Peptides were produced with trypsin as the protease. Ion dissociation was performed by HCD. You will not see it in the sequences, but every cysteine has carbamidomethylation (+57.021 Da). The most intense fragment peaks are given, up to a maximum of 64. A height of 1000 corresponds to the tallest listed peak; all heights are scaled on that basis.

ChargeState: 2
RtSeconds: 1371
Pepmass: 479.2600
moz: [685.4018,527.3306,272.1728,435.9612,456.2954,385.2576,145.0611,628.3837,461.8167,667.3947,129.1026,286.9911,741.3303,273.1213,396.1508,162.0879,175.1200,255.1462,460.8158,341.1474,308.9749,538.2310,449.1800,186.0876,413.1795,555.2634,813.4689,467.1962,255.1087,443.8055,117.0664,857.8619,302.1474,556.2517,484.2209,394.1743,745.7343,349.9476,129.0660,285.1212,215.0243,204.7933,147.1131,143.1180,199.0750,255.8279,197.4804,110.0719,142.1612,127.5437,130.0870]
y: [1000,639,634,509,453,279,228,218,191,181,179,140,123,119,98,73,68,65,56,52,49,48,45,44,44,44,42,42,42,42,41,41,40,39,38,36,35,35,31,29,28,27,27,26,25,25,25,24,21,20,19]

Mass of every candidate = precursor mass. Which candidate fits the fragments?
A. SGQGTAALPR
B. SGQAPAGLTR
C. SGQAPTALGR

Candidate A.

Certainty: firm, 99%
Identified fragments: 175.1200 is y1, 272.1728 is y2, 385.2576 is y3, 456.2954 is y4, 527.3306 is y5, 628.3837 is y6, 685.4018 is y7, 813.4689 is y8, 145.0611 is b2, 273.1213 is b3, 255.1462 is y2-NH3, 667.3947 is y7-H2O, 255.1087 is b3-H2O, 413.1795 is b5-H2O, 484.2209 is b6-H2O, 117.0664 is a2, 186.0876 is int GQ